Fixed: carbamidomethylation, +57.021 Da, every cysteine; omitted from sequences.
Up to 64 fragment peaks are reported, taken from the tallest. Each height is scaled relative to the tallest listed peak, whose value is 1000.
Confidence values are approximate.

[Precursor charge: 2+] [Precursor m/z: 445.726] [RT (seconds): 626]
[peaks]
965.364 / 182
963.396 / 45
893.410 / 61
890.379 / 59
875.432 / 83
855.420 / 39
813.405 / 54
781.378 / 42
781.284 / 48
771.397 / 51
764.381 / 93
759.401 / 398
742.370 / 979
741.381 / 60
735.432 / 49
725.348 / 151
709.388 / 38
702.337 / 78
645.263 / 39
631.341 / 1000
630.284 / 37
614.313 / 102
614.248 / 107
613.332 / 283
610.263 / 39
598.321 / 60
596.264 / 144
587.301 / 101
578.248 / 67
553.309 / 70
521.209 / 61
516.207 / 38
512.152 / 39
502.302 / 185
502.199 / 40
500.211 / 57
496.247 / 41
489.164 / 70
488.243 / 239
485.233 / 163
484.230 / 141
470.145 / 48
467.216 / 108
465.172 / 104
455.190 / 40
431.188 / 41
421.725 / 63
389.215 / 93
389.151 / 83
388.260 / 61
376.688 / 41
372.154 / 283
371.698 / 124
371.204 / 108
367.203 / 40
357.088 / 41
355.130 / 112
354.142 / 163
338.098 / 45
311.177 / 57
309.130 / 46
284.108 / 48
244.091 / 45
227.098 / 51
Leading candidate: MQENQIK
Match probability: 98%
Other possibilities: none close
Elemental formula: C36H63N11O13S
Monoisotopic mass: 889.4328 Da
Backbone bonds with an ion: 4 of 6
Measured neutral mass: 889.437 Da
Residues the ladder does not order: Q5-K7
Fragment matches: internal QEN-H2O (354.14); y6-H2O++ (371.20); y6-NH3++ (371.70); internal QEN (372.15); y3+ (388.26); b3+ (389.15); internal QENQ (500.21); y4+ (502.30); y5-H2O+ (613.33); y5-NH3+ (614.31); y5+ (631.34); y6-H2O+ (741.38); y6-NH3+ (742.37); y6+ (759.40)

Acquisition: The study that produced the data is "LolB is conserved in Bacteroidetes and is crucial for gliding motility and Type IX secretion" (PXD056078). Sample origin: Flavobacterium johnsoniae. Cleavage enzyme: trypsin. The mass spectrometer used for acquisition was timsTOF Pro.